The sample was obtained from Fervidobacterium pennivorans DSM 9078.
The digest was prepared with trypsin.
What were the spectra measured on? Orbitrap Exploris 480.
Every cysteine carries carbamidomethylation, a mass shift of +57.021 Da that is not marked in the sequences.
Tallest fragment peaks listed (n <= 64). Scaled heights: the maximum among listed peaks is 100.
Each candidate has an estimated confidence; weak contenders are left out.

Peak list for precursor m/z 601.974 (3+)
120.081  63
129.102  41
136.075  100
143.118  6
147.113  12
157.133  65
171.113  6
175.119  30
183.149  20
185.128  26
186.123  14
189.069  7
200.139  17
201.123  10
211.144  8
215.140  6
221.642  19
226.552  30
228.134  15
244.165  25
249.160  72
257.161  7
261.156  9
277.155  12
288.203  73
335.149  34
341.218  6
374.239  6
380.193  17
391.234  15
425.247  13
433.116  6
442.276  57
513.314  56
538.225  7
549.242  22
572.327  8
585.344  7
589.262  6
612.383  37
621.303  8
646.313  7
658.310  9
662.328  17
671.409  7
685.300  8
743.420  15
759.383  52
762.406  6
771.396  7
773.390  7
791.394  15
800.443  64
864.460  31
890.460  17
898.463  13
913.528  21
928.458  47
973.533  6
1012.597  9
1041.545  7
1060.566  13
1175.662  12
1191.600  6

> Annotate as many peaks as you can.
175.119: y1, 335.149: y2, 549.242: y4, 662.328: y5, 759.383: y6, 380.193: y6^2, 228.134: b2, 898.463: b8, 200.139: a2, 120.081: immonium F

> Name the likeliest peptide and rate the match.
NLKELNADFPIVDCR (very strong, 99%)

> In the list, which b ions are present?
b2 and b8.

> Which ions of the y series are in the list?
y1, y2, y4, y5 and y6.

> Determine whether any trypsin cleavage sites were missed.
1 missed: after K3.